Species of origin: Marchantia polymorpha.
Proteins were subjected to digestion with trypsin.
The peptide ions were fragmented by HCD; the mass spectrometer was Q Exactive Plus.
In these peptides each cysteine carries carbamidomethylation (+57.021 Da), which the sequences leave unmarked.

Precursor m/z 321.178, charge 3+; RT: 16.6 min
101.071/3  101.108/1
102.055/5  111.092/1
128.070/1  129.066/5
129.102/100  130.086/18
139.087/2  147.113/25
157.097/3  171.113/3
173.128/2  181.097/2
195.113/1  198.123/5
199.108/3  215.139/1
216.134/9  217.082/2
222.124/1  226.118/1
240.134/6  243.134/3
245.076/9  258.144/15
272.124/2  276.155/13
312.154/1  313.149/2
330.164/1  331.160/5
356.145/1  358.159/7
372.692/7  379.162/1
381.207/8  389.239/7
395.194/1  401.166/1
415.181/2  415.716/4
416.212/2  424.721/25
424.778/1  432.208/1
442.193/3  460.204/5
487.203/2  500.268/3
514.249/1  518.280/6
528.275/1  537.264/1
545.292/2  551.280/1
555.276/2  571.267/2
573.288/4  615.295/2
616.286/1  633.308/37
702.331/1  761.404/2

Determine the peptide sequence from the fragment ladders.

Charge 3+ and m/z 321.178 put the neutral mass of the precursor at 960.512 Da.

y series (read from the C-terminus; start 19.018, water plus a proton):
y1 147.113: +128.095 = K
y2 276.155: +129.042 = E
y3 389.239: +113.084 = L/I
y4 518.280: +129.041 = E
y5 633.308: +115.028 = D
y6 761.404: +128.096 = K
Subtract the last y ion from the whole peptide (MH+): 200.12 = possibly L/I + S, or T + V (order not shown)

From these steps alone: [gap 200.12]KDELEK. Each L may be isoleucine.

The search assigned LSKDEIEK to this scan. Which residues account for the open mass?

LS accounts for the 200.12 gap (calc. 200.116).
Its calculated mass is 960.513 Da, and the precursor gives 960.512.

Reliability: confident
Labelled peaks: 101.108 imm K, 102.055 imm E, 129.102 y1-H2O, 130.086 y1-NH3, 147.113 y1, 173.128 a2, 198.123 internal SK-H2O, 215.139 internal EI-CO, 216.134 internal SK, 217.082 internal DE-CO, 243.134 internal EI, 245.076 internal DE, 258.144 y2-H2O, 276.155 y2, 313.149 internal SKD-H2O, 331.160 internal SKD, 358.159 internal DEI, 372.692 y6-NH3²⁺, 381.207 y6²⁺, 389.239 y3, 415.716 y7-H2O²⁺, 416.212 y7-NH3²⁺, 424.721 y7²⁺, 460.204 internal SKDE, 487.203 internal DEIE, 500.268 y4-H2O, 518.280 y4, 545.292 a5, 555.276 b5-H2O, 573.288 b5, 615.295 y5-H2O, 616.286 y5-NH3, 633.308 y5, 761.404 y6